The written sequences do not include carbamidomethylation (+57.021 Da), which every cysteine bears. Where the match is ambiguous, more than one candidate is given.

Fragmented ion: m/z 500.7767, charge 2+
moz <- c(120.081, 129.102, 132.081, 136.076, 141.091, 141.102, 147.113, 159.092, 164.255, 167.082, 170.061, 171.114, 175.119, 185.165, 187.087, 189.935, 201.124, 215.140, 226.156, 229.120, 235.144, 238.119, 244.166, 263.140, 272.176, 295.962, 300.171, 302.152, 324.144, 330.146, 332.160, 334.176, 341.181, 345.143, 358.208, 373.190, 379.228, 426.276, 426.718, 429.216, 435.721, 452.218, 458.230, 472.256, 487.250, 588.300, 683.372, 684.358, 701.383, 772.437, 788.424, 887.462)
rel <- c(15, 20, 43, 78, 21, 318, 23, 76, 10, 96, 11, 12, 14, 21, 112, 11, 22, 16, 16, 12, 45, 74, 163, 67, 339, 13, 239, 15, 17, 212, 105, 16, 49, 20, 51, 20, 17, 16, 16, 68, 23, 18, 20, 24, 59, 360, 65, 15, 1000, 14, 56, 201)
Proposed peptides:
1. LWLTENPK | 0.99
Modifications: none | Molecular formula: C47H73N11O13 | Theoretical neutral mass: 999.5389 Da | Intensity explained: 63% | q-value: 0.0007
Explained peaks: 129.102 y1-H2O, 147.113 y1, 159.092 imm(W), 215.140 int LT, 226.156 y2-H2O, 244.166 y2, 272.176 a2, 300.171 b2, 341.181 y3-NH3, 345.143 int TEN, 358.208 y3, 435.721 y7-NH3++, 487.250 y4, 588.300 y5, 683.372 y6-H2O, 684.358 y6-NH3, 701.383 y6, 887.462 y7

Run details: Species listed for the study: Spodoptera frugiperda and Trichoplusia ni. Recorded for this sample: strain: High Five; material: cells; extract: tryptic peptides, high pH reversed-phase prefractionated; method: MaxQuant Andromeda peak list, HCD FTMS. Digestion: trypsin. Note that fragments of known charge are reported as if singly charged.